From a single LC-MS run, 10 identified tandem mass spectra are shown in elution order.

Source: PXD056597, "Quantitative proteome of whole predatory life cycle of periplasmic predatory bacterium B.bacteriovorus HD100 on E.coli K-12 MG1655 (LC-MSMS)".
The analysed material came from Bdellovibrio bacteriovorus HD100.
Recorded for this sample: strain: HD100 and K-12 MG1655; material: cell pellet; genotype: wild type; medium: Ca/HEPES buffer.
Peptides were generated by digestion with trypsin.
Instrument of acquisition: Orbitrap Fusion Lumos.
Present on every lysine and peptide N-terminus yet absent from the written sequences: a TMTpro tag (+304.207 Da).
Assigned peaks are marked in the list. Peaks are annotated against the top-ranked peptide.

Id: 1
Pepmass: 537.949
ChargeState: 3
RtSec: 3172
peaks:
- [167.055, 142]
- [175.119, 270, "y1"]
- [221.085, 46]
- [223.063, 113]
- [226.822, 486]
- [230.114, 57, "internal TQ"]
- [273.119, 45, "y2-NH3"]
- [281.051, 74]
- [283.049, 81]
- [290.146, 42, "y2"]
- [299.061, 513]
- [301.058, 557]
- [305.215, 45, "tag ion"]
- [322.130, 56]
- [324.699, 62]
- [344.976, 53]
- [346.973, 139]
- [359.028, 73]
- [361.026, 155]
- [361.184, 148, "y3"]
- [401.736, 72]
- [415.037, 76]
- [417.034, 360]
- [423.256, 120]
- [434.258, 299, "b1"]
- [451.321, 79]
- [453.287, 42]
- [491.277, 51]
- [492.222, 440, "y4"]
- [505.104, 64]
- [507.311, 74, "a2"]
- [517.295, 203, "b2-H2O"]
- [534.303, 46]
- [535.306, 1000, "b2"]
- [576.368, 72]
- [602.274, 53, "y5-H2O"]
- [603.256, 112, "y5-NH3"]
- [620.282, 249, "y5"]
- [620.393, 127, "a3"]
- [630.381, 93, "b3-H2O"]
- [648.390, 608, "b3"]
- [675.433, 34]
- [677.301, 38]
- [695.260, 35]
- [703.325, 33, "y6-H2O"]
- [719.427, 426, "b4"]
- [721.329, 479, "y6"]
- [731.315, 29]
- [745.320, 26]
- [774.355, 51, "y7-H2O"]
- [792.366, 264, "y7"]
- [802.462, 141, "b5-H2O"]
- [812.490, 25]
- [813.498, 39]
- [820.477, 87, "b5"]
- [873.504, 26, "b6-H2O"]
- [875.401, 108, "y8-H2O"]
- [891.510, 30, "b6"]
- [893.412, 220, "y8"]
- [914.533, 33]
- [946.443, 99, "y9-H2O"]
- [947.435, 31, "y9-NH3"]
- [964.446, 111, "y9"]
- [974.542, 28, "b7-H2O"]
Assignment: ETIATATQMADR, 0.99
Modified residues: only the fixed ones
Intensity explained: 61%
Taxon: Bdellovibrio bacteriovorus

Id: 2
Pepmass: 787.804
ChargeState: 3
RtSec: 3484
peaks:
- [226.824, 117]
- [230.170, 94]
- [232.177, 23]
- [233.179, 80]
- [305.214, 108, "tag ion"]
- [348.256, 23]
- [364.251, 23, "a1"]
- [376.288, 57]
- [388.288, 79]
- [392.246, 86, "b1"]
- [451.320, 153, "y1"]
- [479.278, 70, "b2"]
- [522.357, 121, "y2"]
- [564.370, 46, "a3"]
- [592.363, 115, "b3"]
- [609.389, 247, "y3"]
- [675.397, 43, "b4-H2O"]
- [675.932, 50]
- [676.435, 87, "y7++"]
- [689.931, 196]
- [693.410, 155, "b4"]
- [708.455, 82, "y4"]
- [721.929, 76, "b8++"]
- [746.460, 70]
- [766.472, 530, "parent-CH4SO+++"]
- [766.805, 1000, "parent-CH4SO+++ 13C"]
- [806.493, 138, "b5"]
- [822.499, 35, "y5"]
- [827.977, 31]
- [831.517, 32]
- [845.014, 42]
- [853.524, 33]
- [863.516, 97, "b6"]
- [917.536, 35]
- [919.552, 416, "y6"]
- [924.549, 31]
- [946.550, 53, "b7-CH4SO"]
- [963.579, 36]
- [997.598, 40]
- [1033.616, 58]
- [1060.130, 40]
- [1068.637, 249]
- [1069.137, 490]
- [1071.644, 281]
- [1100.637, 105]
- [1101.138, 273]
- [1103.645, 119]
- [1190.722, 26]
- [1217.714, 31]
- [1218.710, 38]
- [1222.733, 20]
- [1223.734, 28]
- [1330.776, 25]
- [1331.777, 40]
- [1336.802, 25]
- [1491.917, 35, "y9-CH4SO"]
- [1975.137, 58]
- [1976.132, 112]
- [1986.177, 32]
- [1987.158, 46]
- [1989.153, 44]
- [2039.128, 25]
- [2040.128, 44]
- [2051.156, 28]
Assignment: SSLTIGM(ox)KPNVSAK, 0.99
Modified residues: oxidation on M7
Intensity explained: 53%
Taxon: Bdellovibrio bacteriovorus

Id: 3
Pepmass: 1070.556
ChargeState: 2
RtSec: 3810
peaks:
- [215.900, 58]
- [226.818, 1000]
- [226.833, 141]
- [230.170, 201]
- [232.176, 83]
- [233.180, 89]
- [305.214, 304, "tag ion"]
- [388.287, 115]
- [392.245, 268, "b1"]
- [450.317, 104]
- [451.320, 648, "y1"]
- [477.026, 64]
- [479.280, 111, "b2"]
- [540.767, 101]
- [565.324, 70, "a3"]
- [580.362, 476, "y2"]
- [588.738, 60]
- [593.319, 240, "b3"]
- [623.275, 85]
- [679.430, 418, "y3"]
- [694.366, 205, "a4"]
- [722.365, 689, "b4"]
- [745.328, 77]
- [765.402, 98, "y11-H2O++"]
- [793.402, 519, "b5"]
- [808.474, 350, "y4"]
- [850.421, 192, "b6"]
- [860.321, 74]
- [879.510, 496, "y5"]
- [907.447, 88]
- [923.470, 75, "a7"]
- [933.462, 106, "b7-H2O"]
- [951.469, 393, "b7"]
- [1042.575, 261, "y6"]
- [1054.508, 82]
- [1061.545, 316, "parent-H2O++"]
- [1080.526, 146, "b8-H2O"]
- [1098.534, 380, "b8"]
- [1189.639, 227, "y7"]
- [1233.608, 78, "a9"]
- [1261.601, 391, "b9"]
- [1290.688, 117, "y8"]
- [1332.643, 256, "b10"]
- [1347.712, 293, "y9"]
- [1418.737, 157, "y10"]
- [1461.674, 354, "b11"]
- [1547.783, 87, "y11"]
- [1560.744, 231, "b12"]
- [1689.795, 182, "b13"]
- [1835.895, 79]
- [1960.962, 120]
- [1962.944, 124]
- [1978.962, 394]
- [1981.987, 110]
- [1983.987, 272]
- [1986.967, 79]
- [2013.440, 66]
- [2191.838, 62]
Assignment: SSNEAGTFYAEVEK, 0.99
Modified residues: only the fixed ones
Intensity explained: 71%
Taxon: Bdellovibrio bacteriovorus

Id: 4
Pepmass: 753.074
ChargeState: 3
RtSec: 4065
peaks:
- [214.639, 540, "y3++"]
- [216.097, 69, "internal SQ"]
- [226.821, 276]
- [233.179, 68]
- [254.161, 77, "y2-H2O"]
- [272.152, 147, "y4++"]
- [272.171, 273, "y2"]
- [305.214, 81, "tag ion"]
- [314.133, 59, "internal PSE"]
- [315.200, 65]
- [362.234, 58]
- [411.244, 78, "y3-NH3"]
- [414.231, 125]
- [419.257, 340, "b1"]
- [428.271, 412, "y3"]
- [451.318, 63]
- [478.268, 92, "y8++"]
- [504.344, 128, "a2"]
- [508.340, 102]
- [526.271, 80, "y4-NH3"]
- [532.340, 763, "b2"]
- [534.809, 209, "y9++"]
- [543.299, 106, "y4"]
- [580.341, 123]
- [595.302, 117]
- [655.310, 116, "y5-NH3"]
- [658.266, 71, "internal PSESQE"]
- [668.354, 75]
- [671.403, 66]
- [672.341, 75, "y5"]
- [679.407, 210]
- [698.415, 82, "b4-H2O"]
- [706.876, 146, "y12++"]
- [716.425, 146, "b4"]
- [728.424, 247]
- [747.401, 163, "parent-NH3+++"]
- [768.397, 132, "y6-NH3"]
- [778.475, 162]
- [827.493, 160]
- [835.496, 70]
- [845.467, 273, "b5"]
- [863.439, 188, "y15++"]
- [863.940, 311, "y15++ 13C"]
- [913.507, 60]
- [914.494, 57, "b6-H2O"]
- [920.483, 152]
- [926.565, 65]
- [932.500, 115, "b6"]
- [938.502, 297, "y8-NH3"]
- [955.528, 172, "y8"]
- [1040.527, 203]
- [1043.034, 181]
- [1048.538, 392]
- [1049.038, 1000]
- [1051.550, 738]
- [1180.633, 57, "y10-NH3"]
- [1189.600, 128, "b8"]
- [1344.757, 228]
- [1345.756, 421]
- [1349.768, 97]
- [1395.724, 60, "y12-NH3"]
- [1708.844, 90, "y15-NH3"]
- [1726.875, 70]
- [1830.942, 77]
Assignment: NLPSESQELGLLEDRPR, 0.99
Modified residues: only the fixed ones
Intensity explained: 52%
Taxon: Bdellovibrio bacteriovorus
Further peaks fit a co-eluting peptide: GFAVVGYGK, 2+, precursor 753.45. Ions: y1 451.318, y2 508.340, b3 580.341, y3 671.403, b4 679.407, y4 728.424, b5 778.475, y5 827.493, b6 835.496, y6 926.565

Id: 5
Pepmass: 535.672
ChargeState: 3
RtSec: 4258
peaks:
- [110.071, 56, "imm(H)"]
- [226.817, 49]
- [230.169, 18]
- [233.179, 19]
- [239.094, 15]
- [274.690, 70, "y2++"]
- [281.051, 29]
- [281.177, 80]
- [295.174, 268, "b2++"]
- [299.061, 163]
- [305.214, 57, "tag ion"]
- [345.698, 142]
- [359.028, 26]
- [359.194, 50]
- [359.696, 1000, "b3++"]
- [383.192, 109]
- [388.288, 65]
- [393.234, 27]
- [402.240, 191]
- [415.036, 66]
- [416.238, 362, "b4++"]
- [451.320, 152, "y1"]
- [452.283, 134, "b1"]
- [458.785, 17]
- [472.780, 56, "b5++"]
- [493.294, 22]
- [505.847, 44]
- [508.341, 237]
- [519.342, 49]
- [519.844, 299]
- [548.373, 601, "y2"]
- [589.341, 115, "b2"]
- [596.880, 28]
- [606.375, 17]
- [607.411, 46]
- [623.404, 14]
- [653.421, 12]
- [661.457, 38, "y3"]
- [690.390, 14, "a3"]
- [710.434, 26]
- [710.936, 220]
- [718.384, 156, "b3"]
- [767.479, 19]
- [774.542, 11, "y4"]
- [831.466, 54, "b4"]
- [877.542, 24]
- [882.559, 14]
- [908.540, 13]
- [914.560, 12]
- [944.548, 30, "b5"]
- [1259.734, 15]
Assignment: FHEILIPK, 0.99
Modified residues: only the fixed ones
Intensity explained: 59%
Taxon: Bdellovibrio bacteriovorus

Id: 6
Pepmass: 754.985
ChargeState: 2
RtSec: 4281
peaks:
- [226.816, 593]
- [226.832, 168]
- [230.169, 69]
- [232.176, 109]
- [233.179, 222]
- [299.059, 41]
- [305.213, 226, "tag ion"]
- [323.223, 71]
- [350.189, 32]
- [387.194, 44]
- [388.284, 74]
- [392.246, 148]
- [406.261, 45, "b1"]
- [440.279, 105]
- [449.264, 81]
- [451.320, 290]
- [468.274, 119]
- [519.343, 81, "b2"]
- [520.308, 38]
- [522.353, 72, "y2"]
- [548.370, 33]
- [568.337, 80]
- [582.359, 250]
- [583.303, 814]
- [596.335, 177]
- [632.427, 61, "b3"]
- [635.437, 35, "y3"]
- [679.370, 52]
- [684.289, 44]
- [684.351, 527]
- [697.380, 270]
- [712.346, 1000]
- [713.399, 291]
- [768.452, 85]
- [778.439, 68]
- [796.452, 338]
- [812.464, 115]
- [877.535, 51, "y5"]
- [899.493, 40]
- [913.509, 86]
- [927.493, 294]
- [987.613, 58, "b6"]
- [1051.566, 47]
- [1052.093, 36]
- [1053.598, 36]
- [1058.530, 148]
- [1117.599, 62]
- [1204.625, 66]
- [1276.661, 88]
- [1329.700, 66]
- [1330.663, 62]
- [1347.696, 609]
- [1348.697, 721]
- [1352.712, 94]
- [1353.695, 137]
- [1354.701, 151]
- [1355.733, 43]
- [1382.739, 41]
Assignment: TLIQNLKA, 0.90
Modified residues: only the fixed ones
Intensity explained: 6%
Taxon: Bdellovibrio bacteriovorus
Further peaks fit a co-eluting peptide: SGFTVMMK, 2+, precursor 754.93. Ions: b2 449.264, y1 451.320, y2 582.359, b3 596.335, b4 697.380, y3 713.399, b5 796.452, y4 812.464, y5 913.509, b6 927.493, b7 1058.530, y7 1117.599

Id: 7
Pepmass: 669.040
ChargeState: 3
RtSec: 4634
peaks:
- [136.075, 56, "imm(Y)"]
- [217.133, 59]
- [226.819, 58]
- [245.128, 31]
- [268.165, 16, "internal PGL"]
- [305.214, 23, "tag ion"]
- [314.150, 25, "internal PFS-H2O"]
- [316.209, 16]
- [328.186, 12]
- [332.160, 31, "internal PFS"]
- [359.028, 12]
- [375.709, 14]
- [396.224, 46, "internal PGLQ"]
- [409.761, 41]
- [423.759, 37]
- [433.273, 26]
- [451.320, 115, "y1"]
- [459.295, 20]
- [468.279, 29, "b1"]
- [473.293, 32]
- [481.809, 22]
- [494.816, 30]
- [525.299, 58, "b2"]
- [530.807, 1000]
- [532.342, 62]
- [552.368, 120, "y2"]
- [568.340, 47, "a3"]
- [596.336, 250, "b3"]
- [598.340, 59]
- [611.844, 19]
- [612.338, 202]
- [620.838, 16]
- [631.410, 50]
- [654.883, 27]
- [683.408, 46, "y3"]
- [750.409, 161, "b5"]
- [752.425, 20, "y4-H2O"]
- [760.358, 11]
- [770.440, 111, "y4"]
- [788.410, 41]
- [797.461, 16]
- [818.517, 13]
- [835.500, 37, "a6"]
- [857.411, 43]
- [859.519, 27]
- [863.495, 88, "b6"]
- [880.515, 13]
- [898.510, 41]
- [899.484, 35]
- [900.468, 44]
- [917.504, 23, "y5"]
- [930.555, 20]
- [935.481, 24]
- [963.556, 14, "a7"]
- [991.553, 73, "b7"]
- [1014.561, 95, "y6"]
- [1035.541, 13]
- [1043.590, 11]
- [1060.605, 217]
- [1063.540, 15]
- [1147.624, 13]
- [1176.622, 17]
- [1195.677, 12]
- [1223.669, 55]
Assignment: YGAPGLQPFSMTK, 0.99
Modified residues: only the fixed ones
Intensity explained: 37%
Taxon: Bdellovibrio bacteriovorus

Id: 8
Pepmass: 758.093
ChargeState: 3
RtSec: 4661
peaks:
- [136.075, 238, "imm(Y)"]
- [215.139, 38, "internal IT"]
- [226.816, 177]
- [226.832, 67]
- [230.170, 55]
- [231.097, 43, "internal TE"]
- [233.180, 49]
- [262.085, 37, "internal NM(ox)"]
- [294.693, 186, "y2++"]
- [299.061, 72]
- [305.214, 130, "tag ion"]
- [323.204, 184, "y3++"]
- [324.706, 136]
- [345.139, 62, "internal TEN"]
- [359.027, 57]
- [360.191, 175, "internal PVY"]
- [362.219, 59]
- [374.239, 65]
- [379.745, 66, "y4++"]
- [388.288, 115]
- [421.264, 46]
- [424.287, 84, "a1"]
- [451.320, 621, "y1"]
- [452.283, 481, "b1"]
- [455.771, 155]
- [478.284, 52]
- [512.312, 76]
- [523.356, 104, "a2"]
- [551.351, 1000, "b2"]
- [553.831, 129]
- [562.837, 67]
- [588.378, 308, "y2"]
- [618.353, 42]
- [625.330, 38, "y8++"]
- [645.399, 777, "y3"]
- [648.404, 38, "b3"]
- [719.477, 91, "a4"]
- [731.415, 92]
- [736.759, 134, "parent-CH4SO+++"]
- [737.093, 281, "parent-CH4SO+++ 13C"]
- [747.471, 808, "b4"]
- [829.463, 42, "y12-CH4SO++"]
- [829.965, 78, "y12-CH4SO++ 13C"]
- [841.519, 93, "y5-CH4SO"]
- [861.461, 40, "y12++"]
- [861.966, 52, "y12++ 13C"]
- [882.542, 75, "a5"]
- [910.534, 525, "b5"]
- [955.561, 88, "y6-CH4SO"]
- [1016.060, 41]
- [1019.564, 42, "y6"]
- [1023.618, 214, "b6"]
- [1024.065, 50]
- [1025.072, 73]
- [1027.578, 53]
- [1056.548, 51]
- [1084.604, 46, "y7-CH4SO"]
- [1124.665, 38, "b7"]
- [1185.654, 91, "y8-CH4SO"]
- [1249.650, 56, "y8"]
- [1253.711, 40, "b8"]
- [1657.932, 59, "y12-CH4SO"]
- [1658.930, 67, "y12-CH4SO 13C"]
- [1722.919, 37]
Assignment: FVPVYITENM(ox)IGHK, 0.99
Modified residues: oxidation on M10
Intensity explained: 81%
Taxon: Bdellovibrio bacteriovorus

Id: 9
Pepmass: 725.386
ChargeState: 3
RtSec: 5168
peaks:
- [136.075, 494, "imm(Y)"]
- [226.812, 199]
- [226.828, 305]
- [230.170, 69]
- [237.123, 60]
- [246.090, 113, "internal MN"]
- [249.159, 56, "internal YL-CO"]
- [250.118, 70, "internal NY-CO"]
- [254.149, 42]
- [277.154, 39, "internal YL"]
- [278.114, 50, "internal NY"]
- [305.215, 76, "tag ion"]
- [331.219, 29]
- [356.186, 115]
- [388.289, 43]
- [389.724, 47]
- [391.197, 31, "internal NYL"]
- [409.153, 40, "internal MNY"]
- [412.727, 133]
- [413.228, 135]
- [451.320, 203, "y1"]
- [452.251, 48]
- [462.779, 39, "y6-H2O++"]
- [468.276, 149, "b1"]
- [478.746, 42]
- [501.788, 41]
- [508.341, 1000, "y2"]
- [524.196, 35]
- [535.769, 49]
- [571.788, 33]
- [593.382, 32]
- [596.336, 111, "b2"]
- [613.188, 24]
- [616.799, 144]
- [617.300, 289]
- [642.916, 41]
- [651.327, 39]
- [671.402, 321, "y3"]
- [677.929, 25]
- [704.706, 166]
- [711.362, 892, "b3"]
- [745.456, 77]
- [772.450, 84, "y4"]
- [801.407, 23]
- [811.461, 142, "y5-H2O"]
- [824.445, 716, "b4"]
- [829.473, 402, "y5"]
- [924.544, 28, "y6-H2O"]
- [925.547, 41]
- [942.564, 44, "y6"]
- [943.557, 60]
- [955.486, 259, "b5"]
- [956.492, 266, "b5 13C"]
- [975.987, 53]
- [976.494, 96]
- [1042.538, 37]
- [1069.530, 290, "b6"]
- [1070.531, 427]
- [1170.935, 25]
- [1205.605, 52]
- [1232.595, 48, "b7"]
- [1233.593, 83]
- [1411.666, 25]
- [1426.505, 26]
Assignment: YQDLMNYLGTYGK, 0.99
Modified residues: only the fixed ones
Intensity explained: 65%
Taxon: Bdellovibrio bacteriovorus

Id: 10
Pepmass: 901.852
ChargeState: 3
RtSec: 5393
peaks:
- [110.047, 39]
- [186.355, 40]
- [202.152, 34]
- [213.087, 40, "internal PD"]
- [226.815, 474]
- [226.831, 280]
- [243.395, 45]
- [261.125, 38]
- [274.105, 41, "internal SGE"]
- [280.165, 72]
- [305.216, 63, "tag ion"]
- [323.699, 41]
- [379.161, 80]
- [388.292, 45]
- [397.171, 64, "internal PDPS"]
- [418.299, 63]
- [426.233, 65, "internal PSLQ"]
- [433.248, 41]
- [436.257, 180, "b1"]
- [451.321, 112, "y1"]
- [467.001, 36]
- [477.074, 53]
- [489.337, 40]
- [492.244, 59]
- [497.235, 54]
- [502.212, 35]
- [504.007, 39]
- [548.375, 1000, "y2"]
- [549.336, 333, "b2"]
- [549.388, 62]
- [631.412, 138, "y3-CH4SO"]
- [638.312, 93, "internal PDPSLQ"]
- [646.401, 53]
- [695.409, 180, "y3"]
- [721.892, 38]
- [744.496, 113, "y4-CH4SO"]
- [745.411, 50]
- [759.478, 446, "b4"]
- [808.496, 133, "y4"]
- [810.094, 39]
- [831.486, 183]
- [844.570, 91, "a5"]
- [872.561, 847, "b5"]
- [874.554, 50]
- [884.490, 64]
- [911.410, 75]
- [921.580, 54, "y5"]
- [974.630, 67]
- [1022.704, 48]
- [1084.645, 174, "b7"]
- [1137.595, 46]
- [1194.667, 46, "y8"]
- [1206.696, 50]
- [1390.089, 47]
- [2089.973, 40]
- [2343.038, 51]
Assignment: MLPLIPDPSLQSGEILM(ox)PK, 0.99
Modified residues: oxidation on M17
Intensity explained: 62%
Taxon: Bdellovibrio bacteriovorus